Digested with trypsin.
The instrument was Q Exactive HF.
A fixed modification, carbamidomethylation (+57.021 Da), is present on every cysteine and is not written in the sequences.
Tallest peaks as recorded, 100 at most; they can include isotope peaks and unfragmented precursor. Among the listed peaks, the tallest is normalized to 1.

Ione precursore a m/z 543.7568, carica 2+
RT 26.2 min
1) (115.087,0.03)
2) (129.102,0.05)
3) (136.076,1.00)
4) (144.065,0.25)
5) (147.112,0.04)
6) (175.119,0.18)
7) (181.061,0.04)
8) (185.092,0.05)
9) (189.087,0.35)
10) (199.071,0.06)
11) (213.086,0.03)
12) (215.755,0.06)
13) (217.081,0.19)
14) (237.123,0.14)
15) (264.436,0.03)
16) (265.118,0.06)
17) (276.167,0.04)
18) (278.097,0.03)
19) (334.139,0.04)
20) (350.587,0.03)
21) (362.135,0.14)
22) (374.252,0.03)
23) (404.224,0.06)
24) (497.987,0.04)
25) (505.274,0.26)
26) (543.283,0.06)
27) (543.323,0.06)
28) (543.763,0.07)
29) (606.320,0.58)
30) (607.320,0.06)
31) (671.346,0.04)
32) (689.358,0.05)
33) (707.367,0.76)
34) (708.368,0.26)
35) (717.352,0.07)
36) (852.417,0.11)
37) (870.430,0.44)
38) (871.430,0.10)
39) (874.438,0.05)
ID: DTYTTTQTR, 99%
Monoisotopic mass: 1085.4989 Da | Intensity explained: 81% | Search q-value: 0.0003 | Neutral mass: 1085.499 Da | Residues the ladder does not order: D1-T2
Identified fragments: 175.119 -> y1+, 276.167 -> y2+, 404.224 -> y3+, 505.274 -> y4+, 606.320 -> y5+, 707.367 -> y6+, 870.430 -> y7+, 217.081 -> b2+, 689.358 -> y6-H2O+, 852.417 -> y7-H2O+, 199.071 -> b2-H2O+, 362.135 -> b3-H2O+, 189.087 -> a2+, 237.123 -> int TY-CO, 265.118 -> int TY, 136.076 -> Imm-Y, 607.320 -> y5+ isotope, 708.368 -> y6+ isotope, 871.430 -> y7+ isotope